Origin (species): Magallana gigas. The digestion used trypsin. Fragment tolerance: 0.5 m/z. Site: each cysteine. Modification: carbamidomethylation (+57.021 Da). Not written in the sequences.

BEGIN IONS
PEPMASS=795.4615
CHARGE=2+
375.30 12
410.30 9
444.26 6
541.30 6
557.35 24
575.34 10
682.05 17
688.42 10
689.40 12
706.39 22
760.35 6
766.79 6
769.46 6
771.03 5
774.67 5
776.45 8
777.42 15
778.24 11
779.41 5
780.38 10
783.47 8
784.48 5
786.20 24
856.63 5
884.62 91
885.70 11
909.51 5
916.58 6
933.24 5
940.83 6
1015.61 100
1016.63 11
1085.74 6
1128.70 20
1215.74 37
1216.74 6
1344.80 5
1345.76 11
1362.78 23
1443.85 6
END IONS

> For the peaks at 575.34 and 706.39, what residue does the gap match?
Observed 131.05, residue mass 131.04, matched to methionine (M).

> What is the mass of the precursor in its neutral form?
A neutral mass of 1588.908 Da follows from (m/z − 1.00728) × 2.

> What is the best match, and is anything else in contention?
{"NLFSIMPLMIIAVK": "99%"}

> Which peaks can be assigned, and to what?
y8 (884.62); y9 (1015.61); y10 (1128.70); y11 (1215.74); y12 (1362.78); y12²⁺ (682.05); b3 (375.30); b5 (575.34); b6 (706.39); b8 (916.58); b13 (1443.85); y7-H2O (769.46); y12-NH3 (1345.76); b4-H2O (444.26); b5-H2O (557.35); b6-H2O (688.42); b6-NH3 (689.40); y8 13C (885.70); y9 13C (1016.63); y11 13C (1216.74)

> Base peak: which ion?
Peak at m/z 1015.61, assigned y9: the last 9 residues (MPLMIIAVK), charge 1+.

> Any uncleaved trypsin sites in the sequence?
There are none.

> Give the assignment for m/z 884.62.
That's y8 at m/z 884.62, in other words the last 8 residues (PLMIIAVK), charge 1+.